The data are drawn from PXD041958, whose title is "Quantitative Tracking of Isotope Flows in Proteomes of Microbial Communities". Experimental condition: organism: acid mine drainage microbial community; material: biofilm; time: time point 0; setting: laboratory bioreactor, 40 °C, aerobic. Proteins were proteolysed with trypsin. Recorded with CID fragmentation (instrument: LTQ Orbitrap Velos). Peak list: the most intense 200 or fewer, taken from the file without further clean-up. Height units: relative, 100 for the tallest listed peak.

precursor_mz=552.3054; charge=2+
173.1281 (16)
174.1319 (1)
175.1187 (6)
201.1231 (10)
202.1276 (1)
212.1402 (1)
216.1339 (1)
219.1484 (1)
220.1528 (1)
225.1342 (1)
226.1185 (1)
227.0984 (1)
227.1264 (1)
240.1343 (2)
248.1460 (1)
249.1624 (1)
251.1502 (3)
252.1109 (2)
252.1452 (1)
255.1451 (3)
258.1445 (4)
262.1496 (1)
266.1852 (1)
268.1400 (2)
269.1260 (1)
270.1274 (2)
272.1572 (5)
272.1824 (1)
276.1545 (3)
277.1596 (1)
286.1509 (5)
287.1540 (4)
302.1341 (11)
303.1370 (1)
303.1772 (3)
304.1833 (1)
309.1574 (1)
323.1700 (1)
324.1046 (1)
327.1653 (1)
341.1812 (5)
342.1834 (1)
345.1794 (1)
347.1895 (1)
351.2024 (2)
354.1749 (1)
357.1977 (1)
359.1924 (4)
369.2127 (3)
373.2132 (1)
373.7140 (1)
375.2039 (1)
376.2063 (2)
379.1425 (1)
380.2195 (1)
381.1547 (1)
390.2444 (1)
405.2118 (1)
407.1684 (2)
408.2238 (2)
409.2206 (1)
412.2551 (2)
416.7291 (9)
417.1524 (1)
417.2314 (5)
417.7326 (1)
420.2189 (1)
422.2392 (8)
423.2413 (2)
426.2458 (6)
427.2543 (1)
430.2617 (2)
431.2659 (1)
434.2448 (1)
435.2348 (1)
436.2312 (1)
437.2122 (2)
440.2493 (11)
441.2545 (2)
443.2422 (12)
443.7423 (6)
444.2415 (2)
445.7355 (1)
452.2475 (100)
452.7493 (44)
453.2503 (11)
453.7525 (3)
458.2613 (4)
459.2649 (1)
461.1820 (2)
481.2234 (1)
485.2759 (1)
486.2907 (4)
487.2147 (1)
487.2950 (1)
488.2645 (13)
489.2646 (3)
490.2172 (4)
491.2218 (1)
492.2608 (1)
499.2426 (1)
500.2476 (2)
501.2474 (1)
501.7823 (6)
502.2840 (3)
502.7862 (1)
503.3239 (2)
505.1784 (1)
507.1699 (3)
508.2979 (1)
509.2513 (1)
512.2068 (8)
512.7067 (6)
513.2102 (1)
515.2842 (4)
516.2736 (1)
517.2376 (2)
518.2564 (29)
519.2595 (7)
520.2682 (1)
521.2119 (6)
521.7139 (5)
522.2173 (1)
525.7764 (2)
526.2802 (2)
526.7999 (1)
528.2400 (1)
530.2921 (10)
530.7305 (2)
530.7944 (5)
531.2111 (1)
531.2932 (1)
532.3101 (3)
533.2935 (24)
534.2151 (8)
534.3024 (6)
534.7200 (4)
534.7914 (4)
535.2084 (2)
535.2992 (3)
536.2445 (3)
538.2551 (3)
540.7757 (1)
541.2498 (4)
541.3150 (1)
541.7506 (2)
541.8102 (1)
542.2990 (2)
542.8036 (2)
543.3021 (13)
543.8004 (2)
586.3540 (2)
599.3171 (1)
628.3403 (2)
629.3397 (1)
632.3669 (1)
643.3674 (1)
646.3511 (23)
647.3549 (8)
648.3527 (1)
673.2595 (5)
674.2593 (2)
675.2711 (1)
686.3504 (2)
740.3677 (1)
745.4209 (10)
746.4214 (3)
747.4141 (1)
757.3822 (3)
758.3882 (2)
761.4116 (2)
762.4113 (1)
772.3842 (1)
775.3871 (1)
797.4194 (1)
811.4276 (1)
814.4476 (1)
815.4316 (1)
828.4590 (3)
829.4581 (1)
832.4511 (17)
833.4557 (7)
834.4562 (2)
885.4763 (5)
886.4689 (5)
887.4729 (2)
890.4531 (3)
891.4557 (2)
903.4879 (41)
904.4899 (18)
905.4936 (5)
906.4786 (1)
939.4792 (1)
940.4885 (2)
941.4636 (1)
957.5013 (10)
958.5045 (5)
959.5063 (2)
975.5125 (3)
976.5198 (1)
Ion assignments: y2 = 276.1545; y3 = 347.1895; y5 = 518.2564; y6 = 646.3511; y7 = 745.4209; y7^2 = 373.2132; y8 = 832.4511; y8^2 = 416.7291; y9 = 903.4879; y9^2 = 452.2475; y10^2 = 501.7823; b2 = 201.1231; b3 = 272.1572; b4 = 359.1924; b5 = 458.2613; b6 = 586.3540; b9 = 828.4590; b10 = 957.5013; y2-H2O = 258.1445; y5-H2O = 500.2476; y6-H2O = 628.3403; y8-H2O = 814.4476; y8-NH3 = 815.4316; y9-H2O = 885.4763; y9-NH3 = 886.4689; y9-H2O^2 = 443.2422; b4-H2O = 341.1812; b5-H2O = 440.2493; b9-NH3 = 811.4276; a2 = 173.1281; p-H2O^2 = 543.3021; a2 isotope = 174.1319; b2 isotope = 202.1276; y2 isotope = 277.1596; b4-H2O isotope = 342.1834; y8^2 isotope = 417.2314; y8^2 2nd isotope = 417.7326; b5-H2O isotope = 441.2545; y9-H2O^2 isotope = 443.7423; y9-H2O^2 2nd isotope = 444.2415; y9^2 isotope = 452.7493; y9^2 2nd isotope = 453.2503; y9^2 3rd isotope = 453.7525; b5 isotope = 459.2649; y5-H2O isotope = 501.2474; y10^2 isotope = 502.2840; y10^2 2nd isotope = 502.7862; y5 isotope = 519.2595; p-H2O^2 isotope = 543.8004; y6-H2O isotope = 629.3397; y6 isotope = 647.3549; y6 2nd isotope = 648.3527; y7 isotope = 746.4214; b9 isotope = 829.4581; y8 isotope = 833.4557; y8 2nd isotope = 834.4562; y9-NH3 isotope = 887.4729; y9 isotope = 904.4899; y9 2nd isotope = 905.4936; b10 isotope = 958.5045; b10 2nd isotope = 959.5063
Candidate: TVASVKGNAEK
Certainty: very strong
PTMs: none
Elemental formula: C46H82N14O17
Theoretical neutral mass: 1102.5982 Da
Share of listed intensity explained: 61%
Neutral mass: 1102.596 Da
Stretches of unproven order: G7-N8